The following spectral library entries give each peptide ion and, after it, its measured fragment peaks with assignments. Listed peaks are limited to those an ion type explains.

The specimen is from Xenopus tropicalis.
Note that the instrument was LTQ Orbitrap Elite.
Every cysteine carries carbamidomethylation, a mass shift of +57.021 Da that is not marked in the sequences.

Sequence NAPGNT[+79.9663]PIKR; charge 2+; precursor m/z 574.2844
84.081	369	K-NH3 immonium
86.097	166	L/I immonium
87.056	251	a1
112.087	38	R-NH3 immonium
127.086	124	int PG-CO
141.102	56	int AP-CO
155.082	49	int PG
158.092	870	a2
169.097	44	int AP
175.119	441	y1
186.086	267	b2
269.124	58	int PGN
303.211	47	y2
355.717	49	y6-H3PO4^2+
384.228	47	y7-H3PO4^2+
432.755	999	y8-H3PO4^2+
450.137	50	int PGNT[+79.9663]
481.743	784	y8^2+
513.350	766	y4
517.266	33	y9^2+
596.384	112	y5-H3PO4
710.428	62	y6-H3PO4
767.451	124	y7-H3PO4
864.499	468	y8-H3PO4
962.474	248	y8
P(correct): 99%

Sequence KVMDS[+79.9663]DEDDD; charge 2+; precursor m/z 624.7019
88.039	504	D immonium
101.107	97	a1
102.054	482	E immonium
134.044	999	y1
228.170	121	b2
231.060	404	y2-H2O
249.071	385	y2
359.209	237	b3
658.283	211	b6-H3PO4
787.322	184	b7-H3PO4
902.335	137	b8-H3PO4
1017.372	143	b9-H3PO4
P(correct): 99%

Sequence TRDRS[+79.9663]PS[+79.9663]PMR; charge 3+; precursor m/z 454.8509
112.087	53	R-NH3 immonium
158.092	40	y1-NH3
175.119	338	y1
241.130	42	b2-NH3
258.157	29	b2
265.145	133	b4^2+
299.656	999	b5-H3PO4^2+
348.184	32	b6-H3PO4^2+
348.646	170	b5^2+
373.183	138	b3
386.187	39	y3-NH3
403.213	652	y3
422.192	364	precursor-H3PO4^3+
431.682	311	b7-H3PO4^2+
472.233	89	y4-H3PO4
569.287	583	y5-H3PO4
P(correct): 99%